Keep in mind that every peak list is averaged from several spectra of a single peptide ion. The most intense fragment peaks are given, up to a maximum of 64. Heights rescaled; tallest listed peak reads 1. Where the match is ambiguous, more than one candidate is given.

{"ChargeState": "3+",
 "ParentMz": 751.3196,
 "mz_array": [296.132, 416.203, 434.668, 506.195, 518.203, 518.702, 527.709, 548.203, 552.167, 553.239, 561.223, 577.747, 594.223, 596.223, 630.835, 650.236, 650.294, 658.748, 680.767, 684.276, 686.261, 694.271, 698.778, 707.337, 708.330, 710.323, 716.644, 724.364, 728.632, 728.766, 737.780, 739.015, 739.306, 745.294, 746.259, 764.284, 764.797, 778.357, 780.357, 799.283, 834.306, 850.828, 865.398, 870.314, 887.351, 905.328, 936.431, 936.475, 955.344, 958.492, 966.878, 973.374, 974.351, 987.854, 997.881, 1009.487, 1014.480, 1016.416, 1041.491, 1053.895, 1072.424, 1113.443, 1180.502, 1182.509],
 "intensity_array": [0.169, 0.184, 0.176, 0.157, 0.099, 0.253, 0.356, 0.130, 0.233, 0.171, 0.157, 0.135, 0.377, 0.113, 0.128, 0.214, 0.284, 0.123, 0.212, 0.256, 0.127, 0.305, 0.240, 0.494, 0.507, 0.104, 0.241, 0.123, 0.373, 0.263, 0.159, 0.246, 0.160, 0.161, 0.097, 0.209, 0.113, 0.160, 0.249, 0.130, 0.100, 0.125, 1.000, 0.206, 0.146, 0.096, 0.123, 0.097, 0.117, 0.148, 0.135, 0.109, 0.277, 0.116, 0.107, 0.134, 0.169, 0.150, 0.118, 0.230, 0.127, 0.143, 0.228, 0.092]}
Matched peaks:
m/z 865.398: y9+
m/z 707.337: y7+
m/z 594.223: b12++
m/z 527.709: b11-H2O++
m/z 694.271: b14++
m/z 650.294: y6+
m/z 728.766: b15-H2O++
m/z 684.276: b7+
m/z 1180.502: y12+
m/z 764.284: b16-H2O++
m/z 434.668: b9-H2O++
m/z 553.239: b6+
m/z 296.132: b3+
m/z 745.294: precursor-H2O+++
m/z 778.357: y8+
m/z 737.780: b15++
m/z 799.283: b8+
m/z 1072.424: b11+
m/z 658.748: b13++
m/z 936.431: y10+
m/z 955.344: b10-H2O+
m/z 987.854: b21-H2O++
m/z 764.797: b16-H2O++ iso1
m/z 973.374: b10+
Likeliest peptide: SHAEGAMDSSVDEASAGDGSMLK [99%]
Chemical formula: C88H142N26O39S2; Monoisotopic mass: 2250.9369 Da; Matched intensity: 45%; Bond coverage: 12 of 22

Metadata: The material is from Zea mays. Ion dissociation was performed by CID.